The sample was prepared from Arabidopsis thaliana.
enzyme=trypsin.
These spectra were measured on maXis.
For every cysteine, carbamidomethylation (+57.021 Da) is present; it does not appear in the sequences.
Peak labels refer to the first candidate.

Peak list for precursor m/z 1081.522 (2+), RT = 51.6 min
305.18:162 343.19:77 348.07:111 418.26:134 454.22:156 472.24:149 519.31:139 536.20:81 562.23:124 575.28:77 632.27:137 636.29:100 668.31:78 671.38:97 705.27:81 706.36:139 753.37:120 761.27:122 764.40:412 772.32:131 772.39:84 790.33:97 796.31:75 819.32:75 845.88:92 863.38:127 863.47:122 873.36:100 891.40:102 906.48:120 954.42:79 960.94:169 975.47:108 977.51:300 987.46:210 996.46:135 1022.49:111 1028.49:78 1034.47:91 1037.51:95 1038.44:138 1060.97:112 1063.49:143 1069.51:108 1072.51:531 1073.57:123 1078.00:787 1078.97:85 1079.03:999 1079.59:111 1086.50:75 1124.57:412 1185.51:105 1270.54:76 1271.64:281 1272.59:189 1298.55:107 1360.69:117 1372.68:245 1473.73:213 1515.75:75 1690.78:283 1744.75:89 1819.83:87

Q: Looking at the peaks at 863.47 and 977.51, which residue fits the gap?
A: Subtraction gives 114.04, which matches the residue mass of asparagine (N) (114.04).

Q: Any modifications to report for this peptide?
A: Negative.

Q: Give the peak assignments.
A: 305.18 is y3, 418.26 is y4, 519.31 is y5, 764.40 is y8, 863.47 is y9, 977.51 is y10, 1124.57 is y11, 1271.64 is y12, 1372.68 is y13, 1473.73 is y14, 1690.78 is y16, 1819.83 is y17, 960.94 is y18^2+, 996.46 is y19^2+, 343.19 is b4, 472.24 is b5, 632.27 is b6, 790.33 is b8, 1038.44 is b10, 1185.51 is b11, 1744.75 is b17, 987.46 is y19-18^2+, 454.22 is b5-18, 772.32 is b8-18, 873.36 is b9-18, 1072.51 is p-18^2+

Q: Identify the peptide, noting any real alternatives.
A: AVATECGTTFFNVSSATLASK - near certain

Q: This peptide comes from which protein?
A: Katanin p60 ATPase-containing subunit A1 (AAA1, Q9SEX2), residues 291 to 311.

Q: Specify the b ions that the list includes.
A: b4, b5, b6, b8, b10, b11 and b17.

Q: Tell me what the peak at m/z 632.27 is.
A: At m/z 632.27: b6, corresponding to the first 6 residues (AVATEC), charge 1+.

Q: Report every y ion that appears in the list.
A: y3, y4, y5, y8, y9, y10, y11, y12, y13, y14, y16, y17, y18 and y19.